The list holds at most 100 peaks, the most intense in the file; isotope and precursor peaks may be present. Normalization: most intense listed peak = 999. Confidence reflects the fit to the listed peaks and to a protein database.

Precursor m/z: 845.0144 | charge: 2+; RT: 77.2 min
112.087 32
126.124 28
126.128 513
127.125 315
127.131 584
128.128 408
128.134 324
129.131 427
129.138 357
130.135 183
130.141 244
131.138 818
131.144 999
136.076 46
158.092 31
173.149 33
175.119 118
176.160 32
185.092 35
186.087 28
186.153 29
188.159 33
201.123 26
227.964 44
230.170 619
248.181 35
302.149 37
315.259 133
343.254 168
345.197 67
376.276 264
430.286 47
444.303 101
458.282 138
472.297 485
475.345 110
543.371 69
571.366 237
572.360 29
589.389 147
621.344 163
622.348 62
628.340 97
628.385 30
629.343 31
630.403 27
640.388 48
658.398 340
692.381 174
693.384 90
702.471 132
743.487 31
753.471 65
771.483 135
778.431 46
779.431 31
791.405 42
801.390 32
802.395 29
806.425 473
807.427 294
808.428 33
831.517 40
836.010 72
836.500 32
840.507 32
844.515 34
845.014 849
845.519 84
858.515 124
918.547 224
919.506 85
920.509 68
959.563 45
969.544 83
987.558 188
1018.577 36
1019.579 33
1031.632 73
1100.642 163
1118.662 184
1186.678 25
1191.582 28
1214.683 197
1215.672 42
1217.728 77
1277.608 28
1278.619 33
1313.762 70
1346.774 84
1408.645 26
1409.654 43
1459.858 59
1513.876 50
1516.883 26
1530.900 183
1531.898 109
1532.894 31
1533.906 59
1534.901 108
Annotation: 376.28 y1 | 475.35 y2 | 589.39 y3 | 702.47 y4 | 831.52 y5 | 918.55 y6 | 1031.63 y7 | 1118.66 y8 | 1217.73 y9 | 1346.77 y10 | 343.25 b1 | 472.30 b2 | 571.37 b3 | 658.40 b4 | 771.48 b5 | 858.52 b6 | 987.56 b7 | 1100.64 b8 | 1214.68 b9 | 1313.76 b10 | 572.36 y3-NH3 | 640.39 b4-H2O | 753.47 b5-H2O | 840.51 b6-H2O | 969.54 b7-H2O | 315.26 a1 | 444.30 a2 | 543.37 a3 | 630.40 a4 | 743.49 a5 | 959.56 a7 | 836.01 precursor-H2O++ | 836.50 precursor-NH3++ | 845.01 precursor++ | 201.12 int. SI | 230.17 tag ion | 126.12 reporter | 126.13 reporter | 127.13 reporter | 127.13 reporter | 128.13 reporter | 128.13 reporter | 129.13 reporter | 129.14 reporter | 130.14 reporter | 130.14 reporter | 131.14 reporter | 131.14 reporter | 845.52 precursor++ isotope
Plausible peptides:
  [+229.1629]-LEVSISELNVK[+229.1629], confident, 99%
Monoisotopic mass: 1688.0126 Da | Explained intensity: 76% | Bonds covered: 10 of 10 | Protein's organism: Drosophila melanogaster

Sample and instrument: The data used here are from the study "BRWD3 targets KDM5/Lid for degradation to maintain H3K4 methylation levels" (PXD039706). Species sampled: Drosophila melanogaster. Proteolysis: trypsin. Recorded with HCD fragmentation (instrument: Orbitrap Fusion).